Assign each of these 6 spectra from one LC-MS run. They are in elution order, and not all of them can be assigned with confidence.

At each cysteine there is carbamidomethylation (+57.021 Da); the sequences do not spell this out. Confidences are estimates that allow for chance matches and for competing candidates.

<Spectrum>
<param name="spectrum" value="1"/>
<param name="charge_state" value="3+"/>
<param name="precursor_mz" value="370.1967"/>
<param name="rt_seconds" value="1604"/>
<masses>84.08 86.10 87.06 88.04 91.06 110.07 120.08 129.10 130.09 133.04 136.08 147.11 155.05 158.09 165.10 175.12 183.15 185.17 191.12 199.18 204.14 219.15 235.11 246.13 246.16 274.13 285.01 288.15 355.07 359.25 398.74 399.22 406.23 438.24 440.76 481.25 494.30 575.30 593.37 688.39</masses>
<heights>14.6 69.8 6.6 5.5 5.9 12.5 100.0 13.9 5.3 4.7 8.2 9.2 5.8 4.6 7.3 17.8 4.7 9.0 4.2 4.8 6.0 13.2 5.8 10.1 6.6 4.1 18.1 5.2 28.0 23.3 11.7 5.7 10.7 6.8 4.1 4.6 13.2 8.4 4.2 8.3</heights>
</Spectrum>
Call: FCIIHYAGK (prob. 90%)
Mods: only the fixed ones; Observed mass: 1107.568 Da; Peptide ends: one end was not made by the enzyme; Stretches of unproven order: C2-I3, Y6-A7
Peak labels: 84.08 = imm(K-NH3); 86.10 = imm(L/I); 110.07 = imm(H); 120.08 = imm(F); 129.10 = y1-H2O+; 130.09 = y1-NH3+; 133.04 = imm(C(cam)); 136.08 = imm(Y); 147.11 = y1+; 204.14 = y2+; 235.11 = internal-YA; 246.13 = internal-CI-CO; 274.13 = internal-CI; 288.15 = y5++; 438.24 = y4+; 481.25 = y8++; 575.30 = y5+; 688.39 = y6+

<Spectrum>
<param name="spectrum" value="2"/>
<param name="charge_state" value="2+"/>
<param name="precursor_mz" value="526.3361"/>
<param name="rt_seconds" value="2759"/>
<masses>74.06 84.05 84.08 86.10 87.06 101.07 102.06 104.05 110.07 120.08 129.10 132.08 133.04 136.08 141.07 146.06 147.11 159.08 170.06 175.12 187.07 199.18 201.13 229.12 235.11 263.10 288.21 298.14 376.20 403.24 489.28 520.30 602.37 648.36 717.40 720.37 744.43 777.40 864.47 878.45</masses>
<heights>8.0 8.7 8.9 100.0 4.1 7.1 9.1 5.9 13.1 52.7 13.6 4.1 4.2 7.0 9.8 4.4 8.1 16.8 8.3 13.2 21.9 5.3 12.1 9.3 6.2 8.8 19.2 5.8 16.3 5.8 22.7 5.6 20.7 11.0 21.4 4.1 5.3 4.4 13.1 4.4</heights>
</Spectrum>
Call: none found
Observed mass: 1050.658 Da

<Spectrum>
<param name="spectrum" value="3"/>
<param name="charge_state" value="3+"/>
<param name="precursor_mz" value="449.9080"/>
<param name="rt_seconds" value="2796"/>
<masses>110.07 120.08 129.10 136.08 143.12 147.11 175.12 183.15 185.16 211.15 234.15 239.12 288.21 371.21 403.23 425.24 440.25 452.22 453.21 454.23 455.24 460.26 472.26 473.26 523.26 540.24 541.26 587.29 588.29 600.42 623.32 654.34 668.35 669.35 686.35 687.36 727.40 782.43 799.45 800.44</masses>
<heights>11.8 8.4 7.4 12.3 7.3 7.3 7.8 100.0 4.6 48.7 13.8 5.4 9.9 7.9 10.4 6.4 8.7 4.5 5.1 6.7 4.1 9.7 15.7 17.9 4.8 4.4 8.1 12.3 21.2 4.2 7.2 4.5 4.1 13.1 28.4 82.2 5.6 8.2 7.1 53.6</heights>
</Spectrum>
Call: EPTAAAIAYGLDR (prob. 90%)
Mods: none; Observed mass: 1346.702 Da; Peptide ends: one end was not made by the enzyme; Stretches of unproven order: E1-A8, L11-D12
Peak labels: 136.08 = imm(Y); 175.12 = y1+; 403.23 = y3+; 452.22 = b5-H2O+; 460.26 = y4+; 523.26 = b6-H2O+; 623.32 = y5+

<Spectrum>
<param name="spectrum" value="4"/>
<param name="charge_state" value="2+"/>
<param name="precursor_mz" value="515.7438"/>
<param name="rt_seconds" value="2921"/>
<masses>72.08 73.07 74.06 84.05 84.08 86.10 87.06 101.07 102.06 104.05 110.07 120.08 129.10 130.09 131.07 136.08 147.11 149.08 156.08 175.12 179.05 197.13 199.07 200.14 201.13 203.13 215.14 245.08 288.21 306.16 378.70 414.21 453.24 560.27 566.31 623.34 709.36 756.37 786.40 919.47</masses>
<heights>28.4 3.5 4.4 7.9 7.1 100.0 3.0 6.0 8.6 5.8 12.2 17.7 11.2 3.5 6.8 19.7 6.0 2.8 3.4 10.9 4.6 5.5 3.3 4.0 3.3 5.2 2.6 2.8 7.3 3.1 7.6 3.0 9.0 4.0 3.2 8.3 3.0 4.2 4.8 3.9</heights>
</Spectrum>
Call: EDYGLFMR (prob. 90%)
Mods: none; Source protein: Heat shock protein 75 kDa, mitochondrial (TRAP1, Q12931); Location: 442-449; Observed mass: 1029.473 Da; Peptide ends: one end was not made by the enzyme; Stretches of unproven order: E1-D2
Peak labels: 84.05 = imm(E-H2O); 86.10 = imm(L/I); 102.06 = a1+; 104.05 = imm(M); 120.08 = imm(F); 136.08 = imm(Y); 175.12 = y1+; 245.08 = b2+; 306.16 = y2+; 453.24 = y3+; 566.31 = y4+; 623.34 = y5+; 786.40 = y6+

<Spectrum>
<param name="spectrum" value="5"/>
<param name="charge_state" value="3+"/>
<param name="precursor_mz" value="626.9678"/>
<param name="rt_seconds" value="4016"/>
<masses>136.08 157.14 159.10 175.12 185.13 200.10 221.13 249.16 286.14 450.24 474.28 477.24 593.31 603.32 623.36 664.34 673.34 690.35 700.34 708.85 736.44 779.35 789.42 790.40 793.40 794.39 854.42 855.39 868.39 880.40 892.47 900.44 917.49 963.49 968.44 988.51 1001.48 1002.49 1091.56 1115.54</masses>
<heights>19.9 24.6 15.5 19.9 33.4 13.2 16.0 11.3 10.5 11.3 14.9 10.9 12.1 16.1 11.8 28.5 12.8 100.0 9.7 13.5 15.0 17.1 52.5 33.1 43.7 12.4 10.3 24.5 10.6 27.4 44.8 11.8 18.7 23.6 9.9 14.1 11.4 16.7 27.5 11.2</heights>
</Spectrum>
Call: HFEQWGTLTDCVVMR (prob. 75%)
Observed mass: 1877.882 Da
Peak labels: 175.12 = y1+; 664.34 = y5+; 779.35 = y6+; 868.39 = b7-H2O+; 880.40 = y7+

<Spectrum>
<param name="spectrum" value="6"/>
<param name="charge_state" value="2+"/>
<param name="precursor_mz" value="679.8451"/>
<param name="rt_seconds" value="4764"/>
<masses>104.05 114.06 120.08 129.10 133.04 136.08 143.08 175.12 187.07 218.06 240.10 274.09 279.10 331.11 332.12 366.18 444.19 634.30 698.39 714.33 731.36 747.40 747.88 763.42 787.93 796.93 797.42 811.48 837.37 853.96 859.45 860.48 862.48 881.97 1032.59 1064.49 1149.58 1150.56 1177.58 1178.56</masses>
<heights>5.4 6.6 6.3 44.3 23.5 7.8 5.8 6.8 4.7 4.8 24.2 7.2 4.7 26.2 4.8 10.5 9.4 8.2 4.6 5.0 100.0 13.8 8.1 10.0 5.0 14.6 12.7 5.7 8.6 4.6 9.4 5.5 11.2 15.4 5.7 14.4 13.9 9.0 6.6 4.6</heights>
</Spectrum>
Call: EGMTELYFQLK (prob. 65%)
Observed mass: 1357.676 Da
Peak labels: 104.05 = imm(M); 120.08 = imm(F); 129.10 = y1-H2O+; 136.08 = imm(Y); 187.07 = b2+; 698.39 = y5+; 811.48 = y6+

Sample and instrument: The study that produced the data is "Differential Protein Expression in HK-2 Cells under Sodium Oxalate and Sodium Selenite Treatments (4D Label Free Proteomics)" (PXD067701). Species of origin: Homo sapiens. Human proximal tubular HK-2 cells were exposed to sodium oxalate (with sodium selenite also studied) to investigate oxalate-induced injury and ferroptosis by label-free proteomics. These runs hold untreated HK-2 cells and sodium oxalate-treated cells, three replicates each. Sample conditions: strain: HK-2; material: cells. Digest: trypsin. The fragmentation method was HCD, and the measurements were made on Q Exactive.